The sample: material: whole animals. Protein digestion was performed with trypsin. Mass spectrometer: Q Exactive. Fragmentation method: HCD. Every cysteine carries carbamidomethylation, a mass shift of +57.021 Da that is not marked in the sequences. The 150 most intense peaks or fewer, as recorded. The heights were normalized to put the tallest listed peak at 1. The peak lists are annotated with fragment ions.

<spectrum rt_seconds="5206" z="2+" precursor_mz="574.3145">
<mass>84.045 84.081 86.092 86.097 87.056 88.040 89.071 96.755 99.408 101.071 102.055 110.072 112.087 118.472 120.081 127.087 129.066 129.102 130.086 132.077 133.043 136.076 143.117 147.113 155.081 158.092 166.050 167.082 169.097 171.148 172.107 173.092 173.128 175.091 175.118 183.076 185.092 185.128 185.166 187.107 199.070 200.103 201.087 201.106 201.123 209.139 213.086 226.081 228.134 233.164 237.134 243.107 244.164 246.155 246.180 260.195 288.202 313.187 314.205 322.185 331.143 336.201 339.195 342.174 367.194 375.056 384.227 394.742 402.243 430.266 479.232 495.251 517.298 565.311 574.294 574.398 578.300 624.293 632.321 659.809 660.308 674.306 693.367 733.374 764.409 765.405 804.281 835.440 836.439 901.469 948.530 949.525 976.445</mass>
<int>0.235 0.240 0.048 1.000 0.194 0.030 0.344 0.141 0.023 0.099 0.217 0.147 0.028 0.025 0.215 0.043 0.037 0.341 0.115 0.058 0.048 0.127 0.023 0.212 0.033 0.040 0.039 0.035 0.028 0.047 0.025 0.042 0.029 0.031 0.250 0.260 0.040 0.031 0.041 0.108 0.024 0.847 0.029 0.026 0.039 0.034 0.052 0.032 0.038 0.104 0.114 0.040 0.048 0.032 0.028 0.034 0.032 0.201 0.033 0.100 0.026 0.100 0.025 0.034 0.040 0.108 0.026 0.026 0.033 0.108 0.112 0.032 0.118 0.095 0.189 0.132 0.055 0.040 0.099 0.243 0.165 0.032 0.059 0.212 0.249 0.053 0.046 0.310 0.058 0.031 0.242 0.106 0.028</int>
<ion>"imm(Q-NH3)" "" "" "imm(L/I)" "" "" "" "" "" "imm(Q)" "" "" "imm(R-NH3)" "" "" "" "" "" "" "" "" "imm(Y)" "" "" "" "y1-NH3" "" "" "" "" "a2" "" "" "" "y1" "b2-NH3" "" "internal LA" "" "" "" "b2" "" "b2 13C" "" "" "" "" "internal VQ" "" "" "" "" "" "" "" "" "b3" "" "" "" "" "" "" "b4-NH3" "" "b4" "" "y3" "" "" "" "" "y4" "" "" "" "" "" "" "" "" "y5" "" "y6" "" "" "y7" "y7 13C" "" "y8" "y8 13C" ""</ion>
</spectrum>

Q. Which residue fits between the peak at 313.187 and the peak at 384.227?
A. The interval measures 71.040 and matches alanine (A), residue mass 71.037.

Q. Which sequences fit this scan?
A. {"AQLAAQYVQR": "99%"}
Likely co-fragmented peptide: NQVHVPDAETDSPSVK (3+), giving y1 147.11, b2 243.11, y2 246.18, b3 342.17, y4 430.27, b4 479.23, y5 517.30, b5 578.30, y6 632.32, y7 733.37